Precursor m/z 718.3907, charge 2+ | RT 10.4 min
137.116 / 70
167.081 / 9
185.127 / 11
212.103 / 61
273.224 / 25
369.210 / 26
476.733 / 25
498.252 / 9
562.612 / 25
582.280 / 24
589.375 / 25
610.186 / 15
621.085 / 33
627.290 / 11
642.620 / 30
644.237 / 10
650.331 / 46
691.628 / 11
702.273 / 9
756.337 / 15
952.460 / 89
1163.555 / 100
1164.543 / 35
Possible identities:
1) K[Label:13C(6)15N(2)]K[Label:13C(6)15N(2)]PNPVEEEPSR[Label:13C(6)15N(4)], 0.99
PTMs: a heavy SILAC label on K1, a heavy SILAC label on K2 and a heavy SILAC label on R12 | Molecular formula: C42[13C]18H100N10[15N]8O21 | Calculated mass: 1434.7677 Da | Precursor error: -0.6 ppm | Protein match: Proliferation marker protein Ki-67 (MKI67, P46013) | Neutral mass: 1434.767 Da | Order not shown by the fragments: P3-N4, P5-V6, P10-S11
Annotation:
185.127  y1
212.103  internal PN
273.224  b2
369.210  y3
476.733  y8++
498.252  y4
582.280  y10++
627.290  y5
650.331  y11++
756.337  y6
952.460  y8
1163.555  y10

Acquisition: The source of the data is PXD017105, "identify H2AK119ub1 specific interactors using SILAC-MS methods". Organism of origin: Homo sapiens. Enzyme: trypsin. Acquisition details: instrument Q Exactive, fragmentation HCD.